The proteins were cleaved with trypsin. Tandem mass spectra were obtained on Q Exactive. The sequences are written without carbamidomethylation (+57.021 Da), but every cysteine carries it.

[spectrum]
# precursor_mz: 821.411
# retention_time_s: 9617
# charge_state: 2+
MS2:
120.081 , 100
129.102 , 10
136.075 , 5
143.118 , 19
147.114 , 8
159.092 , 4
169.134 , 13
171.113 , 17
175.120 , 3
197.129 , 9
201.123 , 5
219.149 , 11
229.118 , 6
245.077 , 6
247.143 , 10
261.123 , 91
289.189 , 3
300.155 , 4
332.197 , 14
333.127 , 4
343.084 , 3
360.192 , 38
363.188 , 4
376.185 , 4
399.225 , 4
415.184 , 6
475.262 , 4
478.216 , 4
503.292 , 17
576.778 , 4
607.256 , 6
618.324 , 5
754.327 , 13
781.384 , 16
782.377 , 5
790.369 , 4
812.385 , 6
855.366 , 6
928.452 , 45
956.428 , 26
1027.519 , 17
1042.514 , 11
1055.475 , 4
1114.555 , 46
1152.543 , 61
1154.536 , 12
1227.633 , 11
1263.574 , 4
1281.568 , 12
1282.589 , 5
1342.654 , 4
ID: GLEDLSVFYDQTVR (confidence 0.99)
Mods: none
Intensity explained: 47%
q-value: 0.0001
Observed mass: 1640.807 Da
Ion assignments: 175.120 = y1, 503.292 = y4, 618.324 = y5, 781.384 = y6, 928.452 = y7, 1027.519 = y8, 1114.555 = y9, 1227.633 = y10, 1342.654 = y11, 171.113 = b2, 300.155 = b3, 415.184 = b4, 143.118 = a2, 201.123 = LS internal, 219.149 = VF-CO internal, 229.118 = DL internal, 245.077 = ED internal, 247.143 = VF internal, 120.081 = F immonium, 136.075 = Y immonium